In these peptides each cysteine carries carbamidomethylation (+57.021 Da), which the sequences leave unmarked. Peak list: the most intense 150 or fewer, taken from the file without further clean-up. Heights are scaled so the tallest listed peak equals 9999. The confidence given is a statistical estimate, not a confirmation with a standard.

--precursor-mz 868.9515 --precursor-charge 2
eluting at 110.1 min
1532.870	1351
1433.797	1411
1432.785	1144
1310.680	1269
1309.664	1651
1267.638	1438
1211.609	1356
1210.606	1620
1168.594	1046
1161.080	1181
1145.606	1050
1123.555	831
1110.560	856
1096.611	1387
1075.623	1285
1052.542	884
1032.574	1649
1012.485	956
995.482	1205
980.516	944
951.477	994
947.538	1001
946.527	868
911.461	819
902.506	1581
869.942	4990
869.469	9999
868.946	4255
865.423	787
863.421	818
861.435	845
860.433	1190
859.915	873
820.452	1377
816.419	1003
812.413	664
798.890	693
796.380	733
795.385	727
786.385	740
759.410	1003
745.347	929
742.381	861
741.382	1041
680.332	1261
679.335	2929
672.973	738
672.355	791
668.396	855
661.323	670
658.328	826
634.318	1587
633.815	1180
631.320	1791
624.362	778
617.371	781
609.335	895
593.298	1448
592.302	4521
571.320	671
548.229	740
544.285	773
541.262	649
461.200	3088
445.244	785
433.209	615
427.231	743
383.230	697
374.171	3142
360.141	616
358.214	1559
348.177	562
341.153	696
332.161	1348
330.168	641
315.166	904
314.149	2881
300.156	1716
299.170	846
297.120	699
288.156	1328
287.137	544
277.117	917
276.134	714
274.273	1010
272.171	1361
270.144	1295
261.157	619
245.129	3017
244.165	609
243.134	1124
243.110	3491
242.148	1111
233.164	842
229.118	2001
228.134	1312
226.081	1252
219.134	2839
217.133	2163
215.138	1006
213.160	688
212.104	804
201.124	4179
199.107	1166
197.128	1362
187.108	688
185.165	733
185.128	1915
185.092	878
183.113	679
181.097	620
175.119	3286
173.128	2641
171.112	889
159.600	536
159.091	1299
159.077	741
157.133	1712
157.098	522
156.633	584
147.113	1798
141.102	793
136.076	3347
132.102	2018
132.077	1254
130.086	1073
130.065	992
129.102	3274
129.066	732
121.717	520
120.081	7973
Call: SLSLNPFLWSPFESL, confident
Mods: none
Chemical formula: C84H121N17O23
Theoretical neutral mass: 1735.8821 Da
Explained intensity: 25%
Cleavages seen: 9 of 14
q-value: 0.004
Protein match: Cell division cycle protein 27 homolog (CDC27, P30260)
Position in protein: 141-155
Protein's organism: Homo sapiens
Measured neutral mass: 1735.888 Da
Marked peaks:
  120.081 immonium F
  592.302 y5
  201.124 b2
  374.171 internal-PFE
  679.335 y6
  219.134 y2
  173.128 a2
  132.102 y1
  358.214 internal-PFL
  332.161 internal-SPF
  288.156 b3
  159.091 immonium W
  270.144 b3-H2O
  860.433 precursor-NH3++
  1145.606 b10
  741.382 b7-H2O
  759.410 b7
  315.166 internal-SLN
  742.381 b7-H2O M+1
  865.423 y7
  383.230 b4-H2O
  183.113 b2-H2O
  661.323 y6-H2O
  330.168 y3-H2O
  348.177 y3

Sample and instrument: Sampled organism(s): Homo sapiens. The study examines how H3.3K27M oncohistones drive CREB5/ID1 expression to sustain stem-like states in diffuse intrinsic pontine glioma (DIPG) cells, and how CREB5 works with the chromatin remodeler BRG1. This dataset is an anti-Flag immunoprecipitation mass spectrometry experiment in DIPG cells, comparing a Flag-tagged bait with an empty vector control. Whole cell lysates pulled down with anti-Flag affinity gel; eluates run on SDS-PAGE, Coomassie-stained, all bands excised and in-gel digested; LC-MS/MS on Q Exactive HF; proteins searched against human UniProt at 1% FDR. The sample: material: cells; extract: anti-Flag immunoprecipitation. The protein sample was treated with trypsin for digestion. Run on Q Exactive HF, fragmented with HCD.